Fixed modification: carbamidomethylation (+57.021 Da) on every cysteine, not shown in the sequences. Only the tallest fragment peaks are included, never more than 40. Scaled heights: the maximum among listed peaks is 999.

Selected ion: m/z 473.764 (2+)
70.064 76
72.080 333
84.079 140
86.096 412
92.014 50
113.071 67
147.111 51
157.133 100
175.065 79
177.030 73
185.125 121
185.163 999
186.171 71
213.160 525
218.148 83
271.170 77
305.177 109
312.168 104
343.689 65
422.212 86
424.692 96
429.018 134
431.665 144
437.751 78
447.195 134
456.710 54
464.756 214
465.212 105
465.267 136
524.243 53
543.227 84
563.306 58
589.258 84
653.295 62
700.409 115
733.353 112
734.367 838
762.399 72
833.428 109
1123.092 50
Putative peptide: LVSDLNSAK [almost certain]
Modifications: none | Calculated monoisotopic mass: 945.5131 Da | Backbone bonds with an ion: 5 of 8 | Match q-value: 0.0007 | Observed mass: 945.513 Da
Assigned peaks:
70.064 76 ?
72.080 333 imm. V
84.079 140 imm. K-NH3
86.096 412 imm. L/I
92.014 50 ?
113.071 67 ?
147.111 51 y1
157.133 100 ?
175.065 79 ?
177.030 73 ?
185.125 121 ?
185.163 999 a2
186.171 71 ?
213.160 525 b2
218.148 83 y2
271.170 77 ?
305.177 109 y3
312.168 104 ?
343.689 65 ?
422.212 86 ?
424.692 96 ?
429.018 134 ?
431.665 144 ?
437.751 78 ?
447.195 134 ?
456.710 54 ?
464.756 214 parent-H2O++
465.212 105 ?
465.267 136 ?
524.243 53 ?
543.227 84 ?
563.306 58 ?
589.258 84 ?
653.295 62 ?
700.409 115 ?
733.353 112 ?
734.367 838 y7
762.399 72 ?
833.428 109 y8
1123.092 50 ?

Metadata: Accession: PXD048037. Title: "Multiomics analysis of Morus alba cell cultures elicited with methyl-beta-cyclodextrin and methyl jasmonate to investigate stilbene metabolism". This sample is of Morus alba origin. Recorded for this sample: material: suspension culture cells; extract: total protein, phenol extraction, tryptic digest; time: 48 h. Digestion protease: trypsin. Measured on 6550 iFunnel Q-TOF LC/MS (CID).